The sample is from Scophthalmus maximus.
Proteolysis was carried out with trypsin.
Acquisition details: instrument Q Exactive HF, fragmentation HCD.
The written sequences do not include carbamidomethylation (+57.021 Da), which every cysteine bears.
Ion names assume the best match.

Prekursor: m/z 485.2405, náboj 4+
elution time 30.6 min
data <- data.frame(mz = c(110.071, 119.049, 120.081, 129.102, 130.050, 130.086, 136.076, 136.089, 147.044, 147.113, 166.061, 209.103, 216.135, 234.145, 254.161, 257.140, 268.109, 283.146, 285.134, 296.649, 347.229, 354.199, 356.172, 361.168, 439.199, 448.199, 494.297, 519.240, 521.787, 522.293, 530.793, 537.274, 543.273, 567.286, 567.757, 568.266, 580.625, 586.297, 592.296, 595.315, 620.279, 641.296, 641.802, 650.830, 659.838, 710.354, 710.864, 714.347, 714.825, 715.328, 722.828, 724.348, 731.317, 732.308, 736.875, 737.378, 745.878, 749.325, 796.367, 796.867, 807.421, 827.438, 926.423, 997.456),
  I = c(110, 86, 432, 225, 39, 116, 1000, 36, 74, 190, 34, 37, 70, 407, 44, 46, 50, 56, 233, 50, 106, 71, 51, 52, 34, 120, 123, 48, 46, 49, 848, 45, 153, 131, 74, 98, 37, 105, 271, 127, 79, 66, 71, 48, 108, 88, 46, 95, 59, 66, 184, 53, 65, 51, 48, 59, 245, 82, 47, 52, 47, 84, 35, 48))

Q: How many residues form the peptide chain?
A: 16 residues.

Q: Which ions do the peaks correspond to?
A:
110.071	imm. H
120.081	imm. F
129.102	y1-18
130.086	y1-17
136.076	imm. Y
147.113	y1
209.103	internal-HA
216.135	y2-18
234.145	y2
254.161	internal-PR
257.140	internal-FH-28
283.146	a2
285.134	internal-FH
296.649	y5-17^2
347.229	y3
354.199	y9^3
356.172	internal-FHA
448.199	b3
494.297	y4
519.240	b4
521.787	y9-18^2
522.293	y9-18^2 M+1
530.793	y9^2
543.273	y14^3
567.286	internal-PRPTD
592.296	y15^3
595.315	y10^2
620.279	b5
650.830	y11-18^2
659.838	y11^2
710.354	y12^2
722.828	b12^2
731.317	b6-18
736.875	y13-18^2
737.378	y13-18^2 M+1
745.878	y13^2
749.325	b6
796.367	b13^2
796.867	b13^2 M+1
807.421	y7

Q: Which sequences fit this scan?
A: YFHATEEPRPTDFLSK
Estimated probability: 0.99